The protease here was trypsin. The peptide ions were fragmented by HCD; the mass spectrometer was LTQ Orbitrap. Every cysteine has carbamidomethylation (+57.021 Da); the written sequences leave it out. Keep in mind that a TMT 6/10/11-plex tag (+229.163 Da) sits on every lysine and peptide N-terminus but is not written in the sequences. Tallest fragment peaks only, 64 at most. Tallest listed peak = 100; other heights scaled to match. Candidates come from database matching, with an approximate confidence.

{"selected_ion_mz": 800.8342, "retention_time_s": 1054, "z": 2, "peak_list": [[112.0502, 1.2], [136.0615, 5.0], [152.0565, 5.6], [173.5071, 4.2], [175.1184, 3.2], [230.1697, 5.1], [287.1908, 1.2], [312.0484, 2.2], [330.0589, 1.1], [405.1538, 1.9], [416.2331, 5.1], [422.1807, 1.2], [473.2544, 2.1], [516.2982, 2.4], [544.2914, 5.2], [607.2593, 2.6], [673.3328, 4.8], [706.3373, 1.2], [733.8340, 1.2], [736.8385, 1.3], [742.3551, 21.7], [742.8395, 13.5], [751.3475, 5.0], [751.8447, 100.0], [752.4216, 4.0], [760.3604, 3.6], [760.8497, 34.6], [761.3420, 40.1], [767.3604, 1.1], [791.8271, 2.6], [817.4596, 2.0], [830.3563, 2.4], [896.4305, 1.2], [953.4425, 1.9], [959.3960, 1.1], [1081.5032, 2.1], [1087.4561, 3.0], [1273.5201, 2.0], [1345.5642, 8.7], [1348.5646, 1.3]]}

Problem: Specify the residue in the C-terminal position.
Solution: Residue: arginine (R).

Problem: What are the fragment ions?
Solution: 175.1184 is y1; 230.1697 is intact tag; 287.1908 is b1; 405.1538 is y3-NH3; 416.2331 is b2; 422.1807 is y3; 473.2544 is b3; 516.2982 is a4; 544.2914 is b4; 607.2593 is y5; 673.3328 is b5; 742.3551 is b6-H3PO4; 751.8447 is precursor-H3PO4^2; 791.8271 is precursor-H2O^2; 830.3563 is y8-H3PO4; 896.4305 is b8-H3PO4; 953.4425 is b9-H3PO4; 959.3960 is y9-H3PO4; 1081.5032 is b10-H3PO4; 1087.4561 is y11-H3PO4

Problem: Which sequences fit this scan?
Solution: GEGAES[+79.9663]PGGQSCR, confident, 99%

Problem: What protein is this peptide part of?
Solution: FERM, ARHGEF and pleckstrin domain-containing protein 1 (FARP1, Q9Y4F1), residues 398 to 410.

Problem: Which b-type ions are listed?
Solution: b1, b2, b3, b4 and b5.